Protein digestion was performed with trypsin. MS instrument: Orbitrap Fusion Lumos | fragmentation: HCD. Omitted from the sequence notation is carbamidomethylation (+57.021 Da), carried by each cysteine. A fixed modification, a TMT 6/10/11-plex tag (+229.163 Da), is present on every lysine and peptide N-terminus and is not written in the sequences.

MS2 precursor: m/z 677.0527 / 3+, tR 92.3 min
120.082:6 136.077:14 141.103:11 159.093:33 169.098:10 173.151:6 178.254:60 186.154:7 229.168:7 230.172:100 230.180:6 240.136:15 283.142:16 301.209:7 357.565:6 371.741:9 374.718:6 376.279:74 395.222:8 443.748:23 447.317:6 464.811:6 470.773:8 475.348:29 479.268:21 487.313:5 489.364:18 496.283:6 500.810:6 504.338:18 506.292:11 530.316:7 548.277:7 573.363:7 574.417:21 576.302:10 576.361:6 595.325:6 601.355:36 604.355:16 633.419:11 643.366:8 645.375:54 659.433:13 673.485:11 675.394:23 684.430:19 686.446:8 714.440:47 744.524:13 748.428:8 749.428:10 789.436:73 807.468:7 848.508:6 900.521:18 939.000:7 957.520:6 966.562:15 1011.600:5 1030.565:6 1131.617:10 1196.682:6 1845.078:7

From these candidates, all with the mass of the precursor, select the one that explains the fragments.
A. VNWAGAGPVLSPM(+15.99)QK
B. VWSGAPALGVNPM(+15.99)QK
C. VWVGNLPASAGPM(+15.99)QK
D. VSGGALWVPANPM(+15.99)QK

VSGGALWVPANPM(+15.99)QK, option D. The b and y ions that match come to 5 for A, 6 for B, 5 for C and 9 for D.

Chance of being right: 0.99
Ions assigned:
230.172,tag ion
376.279,y1
714.440,b6
601.355,b5
159.093,imm(W)
684.430,y4-CH4SO
900.521,b7
504.338,y2
283.142,internal PAN
966.562,y7-CH4SO
748.428,y4
686.446,a6
530.316,b4
573.363,a5
1030.565,y7
374.718,y4 2+
487.313,y2-NH3